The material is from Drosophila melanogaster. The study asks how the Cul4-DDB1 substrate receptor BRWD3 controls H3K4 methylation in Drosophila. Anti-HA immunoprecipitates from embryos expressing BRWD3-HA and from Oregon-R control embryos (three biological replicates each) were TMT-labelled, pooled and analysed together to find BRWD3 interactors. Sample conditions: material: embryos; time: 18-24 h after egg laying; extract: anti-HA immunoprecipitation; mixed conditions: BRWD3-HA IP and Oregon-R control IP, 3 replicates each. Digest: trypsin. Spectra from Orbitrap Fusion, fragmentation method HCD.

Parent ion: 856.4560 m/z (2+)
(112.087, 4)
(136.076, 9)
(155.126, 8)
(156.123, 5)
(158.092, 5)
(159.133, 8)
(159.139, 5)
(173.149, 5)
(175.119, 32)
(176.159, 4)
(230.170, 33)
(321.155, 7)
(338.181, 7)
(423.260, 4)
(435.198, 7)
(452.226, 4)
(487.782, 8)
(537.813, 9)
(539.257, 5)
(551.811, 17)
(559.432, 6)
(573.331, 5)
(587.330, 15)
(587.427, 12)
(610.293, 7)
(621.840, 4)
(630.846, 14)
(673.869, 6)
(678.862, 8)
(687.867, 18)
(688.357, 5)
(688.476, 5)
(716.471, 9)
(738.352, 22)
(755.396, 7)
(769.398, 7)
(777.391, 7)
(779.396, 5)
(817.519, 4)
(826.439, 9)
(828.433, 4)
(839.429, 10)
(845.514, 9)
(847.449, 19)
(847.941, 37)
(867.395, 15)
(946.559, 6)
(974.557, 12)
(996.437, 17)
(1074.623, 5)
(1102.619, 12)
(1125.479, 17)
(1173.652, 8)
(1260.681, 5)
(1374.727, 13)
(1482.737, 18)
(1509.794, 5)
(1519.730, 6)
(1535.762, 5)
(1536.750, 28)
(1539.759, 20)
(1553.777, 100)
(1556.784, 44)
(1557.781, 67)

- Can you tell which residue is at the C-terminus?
  R = arginine.

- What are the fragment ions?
  847.941 -> parent-NH3++ | 230.170 -> tag ion | 175.119 -> y(1) | 738.352 -> y(6) | 847.449 -> parent-H2O++ | 687.867 -> b(8)++ | 551.811 -> b(5)++ | 1125.479 -> y(9) | 996.437 -> y(8) | 867.395 -> y(7) | 587.330 -> b(6)++ | 630.846 -> b(7)++ | 1374.727 -> b(8) | 974.557 -> b(4) | 587.427 -> b(1) | 1102.619 -> b(5) | 845.514 -> b(3) | 716.471 -> b(2) | 136.076 -> imm Y | 1173.652 -> b(6) | 678.862 -> b(8)-H2O++ | 610.293 -> y(5) | 321.155 -> y(2)-NH3 | 769.398 -> b(9)++ | 435.198 -> y(3)-NH3 | 338.181 -> y(2) | 559.432 -> a(1) | 946.559 -> a(4) | 539.257 -> y(4) | 1260.681 -> b(7) | 1074.623 -> a(5) | 688.476 -> a(2) | 158.092 -> y(1)-NH3 | 112.087 -> imm R-NH3 | 452.226 -> y(3) | 621.840 -> b(7)-H2O++ | 817.519 -> a(3)

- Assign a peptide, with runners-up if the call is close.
  (tmt)-K(tmt)EEEQASNYR, 0.99

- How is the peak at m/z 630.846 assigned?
  The signal at m/z 630.846 is annotated b(7)++: the first 7 residues (KEEEQAS), charge 2+.

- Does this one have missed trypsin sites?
  1, after K1.

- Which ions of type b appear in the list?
  b1, b2, b3, b4, b5, b6, b7, b8 and b9.